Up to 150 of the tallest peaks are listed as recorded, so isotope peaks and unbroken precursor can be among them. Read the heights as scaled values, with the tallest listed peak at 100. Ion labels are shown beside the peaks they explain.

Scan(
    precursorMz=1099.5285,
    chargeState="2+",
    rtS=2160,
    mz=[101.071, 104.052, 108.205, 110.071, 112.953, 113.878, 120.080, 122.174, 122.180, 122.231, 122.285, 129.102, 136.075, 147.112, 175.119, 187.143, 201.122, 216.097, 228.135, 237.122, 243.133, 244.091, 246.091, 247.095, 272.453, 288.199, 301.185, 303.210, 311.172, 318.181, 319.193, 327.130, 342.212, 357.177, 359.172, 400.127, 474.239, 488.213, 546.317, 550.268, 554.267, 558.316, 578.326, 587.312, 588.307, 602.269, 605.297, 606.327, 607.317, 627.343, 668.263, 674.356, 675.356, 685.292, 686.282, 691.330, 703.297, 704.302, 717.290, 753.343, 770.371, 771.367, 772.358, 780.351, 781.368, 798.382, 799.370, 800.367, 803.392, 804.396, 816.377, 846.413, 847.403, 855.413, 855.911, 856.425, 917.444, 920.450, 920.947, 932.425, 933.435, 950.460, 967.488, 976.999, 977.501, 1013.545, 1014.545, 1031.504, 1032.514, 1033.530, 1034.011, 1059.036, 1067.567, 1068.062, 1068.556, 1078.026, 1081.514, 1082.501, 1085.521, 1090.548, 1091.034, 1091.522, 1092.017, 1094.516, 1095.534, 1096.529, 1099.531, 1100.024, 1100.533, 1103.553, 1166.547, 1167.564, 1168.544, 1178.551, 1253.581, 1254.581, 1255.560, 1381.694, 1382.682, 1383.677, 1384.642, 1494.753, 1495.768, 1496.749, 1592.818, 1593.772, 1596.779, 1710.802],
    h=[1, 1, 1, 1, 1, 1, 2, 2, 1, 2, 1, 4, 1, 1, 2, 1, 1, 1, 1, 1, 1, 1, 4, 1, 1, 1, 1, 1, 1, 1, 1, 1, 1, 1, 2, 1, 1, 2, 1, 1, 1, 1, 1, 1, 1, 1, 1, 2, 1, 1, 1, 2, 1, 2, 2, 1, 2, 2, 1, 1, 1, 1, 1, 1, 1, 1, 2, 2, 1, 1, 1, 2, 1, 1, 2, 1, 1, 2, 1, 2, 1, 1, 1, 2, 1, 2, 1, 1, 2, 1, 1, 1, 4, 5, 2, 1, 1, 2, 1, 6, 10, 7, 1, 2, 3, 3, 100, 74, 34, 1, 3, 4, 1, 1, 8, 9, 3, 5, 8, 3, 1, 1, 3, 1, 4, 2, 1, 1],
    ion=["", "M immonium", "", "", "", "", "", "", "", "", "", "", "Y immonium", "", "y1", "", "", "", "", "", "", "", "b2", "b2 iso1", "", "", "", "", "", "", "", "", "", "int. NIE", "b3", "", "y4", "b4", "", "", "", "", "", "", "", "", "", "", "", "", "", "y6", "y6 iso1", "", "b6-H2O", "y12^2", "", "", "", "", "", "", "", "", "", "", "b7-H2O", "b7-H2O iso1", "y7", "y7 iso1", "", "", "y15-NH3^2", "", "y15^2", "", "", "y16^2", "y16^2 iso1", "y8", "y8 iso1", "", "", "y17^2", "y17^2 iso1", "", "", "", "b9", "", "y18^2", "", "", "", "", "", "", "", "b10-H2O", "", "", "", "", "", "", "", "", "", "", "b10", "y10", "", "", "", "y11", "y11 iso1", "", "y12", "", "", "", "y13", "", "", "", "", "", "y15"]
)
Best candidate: MNIEN[Deamidated]TIKSAYEESLNNAR - very low; MNIEN[Deamidated]TIKSAYEESINNAR - very low

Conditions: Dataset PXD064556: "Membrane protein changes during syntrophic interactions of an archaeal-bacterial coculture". The study covers Nitratidesulfovibrio vulgaris str. Hildenborough and Methanococcus maripaludis S2. Sample details: treatment: monoculture; material: whole cells; medium: CCMA medium, anaerobic, 37 °C; time: stationary phase. Protease: trypsin. Instrument used: Orbitrap Exploris 480. Fragmentation used: HCD.